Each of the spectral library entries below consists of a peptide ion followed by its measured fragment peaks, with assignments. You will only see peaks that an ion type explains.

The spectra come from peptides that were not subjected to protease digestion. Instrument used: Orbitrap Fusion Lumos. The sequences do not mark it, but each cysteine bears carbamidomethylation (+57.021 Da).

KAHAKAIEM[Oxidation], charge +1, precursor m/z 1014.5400
110.07 / 106 [immonium H]
209.10 / 310 [AH internal]
313.22 / 95 [KAI internal]
337.20 / 450 [b3]
380.24 / 107 [a4]
390.22 / 232 [b4-H2O]
408.23 / 613 [b4]
536.33 / 355 [b5]
589.36 / 395 [b6-H2O]
607.31 / 233 [y5]
607.36 / 439 [b6]
720.45 / 529 [b7]
849.49 / 376 [b8]
950.54 / 1000 [precursor-CH4SO]
Confidence: 99%

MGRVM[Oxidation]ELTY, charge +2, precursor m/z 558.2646
102.05 / 38 [immonium E]
104.05 / 46 [immonium M]
136.08 / 271 [immonium Y]
182.08 / 439 [y1]
215.14 / 67 [LT internal]
265.12 / 59 [y2-H2O]
283.13 / 414 [y2]
345.17 / 35 [b3]
591.27 / 160 [b5]
656.32 / 127 [b6-CH4SO]
692.32 / 108 [a6]
720.32 / 1000 [b6]
769.40 / 272 [b7-CH4SO]
805.40 / 676 [a7]
833.40 / 886 [b7]
870.45 / 318 [b8-CH4SO]
906.45 / 151 [a8]
916.44 / 221 [b8-H2O]
934.45 / 711 [b8]
Confidence: 90%
Not ruled out: M[Oxidation]GRVMELTY, 5%

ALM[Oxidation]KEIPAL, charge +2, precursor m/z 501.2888
132.10 / 290 [y1]
141.10 / 158 [PA-CO internal]
157.13 / 542 [a2]
169.10 / 316 [PA internal]
185.13 / 245 [b2]
203.14 / 58 [y2]
276.14 / 70 [M[Oxidation]K internal]
300.19 / 573 [y3]
332.16 / 102 [b3]
371.23 / 67 [KEI internal]
405.18 / 92 [M[Oxidation]KE internal]
460.26 / 90 [b4]
518.26 / 319 [LM[Oxidation]KE internal]
525.30 / 77 [b5-CH4SO]
561.30 / 74 [a5]
571.29 / 113 [b5-H2O]
589.30 / 418 [b5]
638.39 / 232 [b6-CH4SO]
670.41 / 102 [y6]
674.39 / 264 [a6]
684.37 / 52 [b6-H2O]
702.38 / 1000 [b6]
735.44 / 52 [b7-CH4SO]
771.44 / 384 [a7]
799.43 / 251 [b7]
806.47 / 132 [b8-CH4SO]
817.45 / 254 [y7]
842.47 / 180 [a8]
870.47 / 509 [b8]
Confidence: 99%

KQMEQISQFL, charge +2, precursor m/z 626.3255
101.07 / 71 [immonium Q]
120.08 / 735 [immonium F]
132.10 / 131 [y1]
198.09 / 43 [SQ-H2O internal]
216.10 / 182 [SQ internal]
240.13 / 29 [b2-NH3]
257.16 / 41 [b2]
279.17 / 482 [y2]
323.15 / 95 [b5++]
329.18 / 25 [QIS internal]
363.16 / 56 [SQF internal]
388.20 / 63 [b3]
389.15 / 67 [QME internal]
389.22 / 26 [y3-H2O]
477.23 / 58 [y4-NH3]
517.24 / 71 [b4]
628.27 / 80 [b5-NH3]
645.30 / 423 [b5]
730.39 / 64 [a6]
740.37 / 37 [b6-H2O]
741.36 / 54 [b6-NH3]
758.38 / 632 [b6]
827.41 / 318 [b7-H2O]
845.42 / 385 [b7]
945.48 / 100 [a8]
955.46 / 148 [b8-H2O]
956.45 / 147 [b8-NH3]
973.47 / 1000 [b8]
1103.52 / 62 [b9-NH3]
1120.54 / 193 [b9]
Confidence: 99%

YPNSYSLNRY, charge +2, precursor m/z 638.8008
136.07 / 202 [immonium Y]
182.08 / 11 [y1]
184.11 / 24 [PN-CO internal]
202.08 / 17 [NS internal]
212.10 / 102 [PN internal]
233.13 / 110 [a2]
261.12 / 69 [b2]
281.12 / 15 [PNS-H2O internal]
299.13 / 53 [PNS internal]
338.18 / 17 [y2]
375.16 / 30 [b3]
434.20 / 27 [a4]
444.18 / 22 [b4-H2O]
452.22 / 56 [y3]
462.19 / 46 [b4]
499.73 / 12 [y8-H2O++]
539.75 / 12 [b9-NH3++]
565.31 / 66 [y4]
629.80 / 30 [precursor-H2O++]
652.34 / 333 [y5]
815.40 / 314 [y6]
884.42 / 26 [y7-H2O]
902.43 / 507 [y7]
998.47 / 18 [y8-H2O]
999.45 / 79 [y8-NH3]
1016.47 / 798 [y8]
1113.53 / 1000 [y9]
1276.59 / 493 [precursor]
Confidence: 99%

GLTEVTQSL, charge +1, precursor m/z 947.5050
143.12 / 126 [a2]
201.12 / 66 [y2-H2O]
219.13 / 62 [y2]
230.11 / 299 [TQ internal]
231.10 / 82 [TE internal]
272.16 / 83 [b3]
312.15 / 60 [TEV-H2O internal]
317.14 / 87 [TQS internal]
329.18 / 154 [y3-H2O]
330.16 / 183 [TEV internal]
347.19 / 191 [y3]
383.19 / 376 [b4-H2O]
401.20 / 519 [b4]
416.21 / 88 [VTQS internal]
430.23 / 210 [y4-H2O]
431.21 / 203 [y4-NH3]
448.24 / 514 [y4]
472.27 / 327 [a5]
482.26 / 474 [b5-H2O]
500.27 / 1000 [b5]
547.31 / 182 [y5]
573.32 / 242 [a6]
583.31 / 393 [b6-H2O]
601.32 / 791 [b6]
701.38 / 79 [a7]
711.36 / 669 [b7-H2O]
712.35 / 102 [b7-NH3]
729.38 / 486 [b7]
777.39 / 110 [y7]
798.40 / 474 [b8-H2O]
799.38 / 218 [b8-NH3]
816.41 / 737 [b8]
929.50 / 399 [precursor-H2O]
930.47 / 122 [precursor-NH3]
Confidence: 99%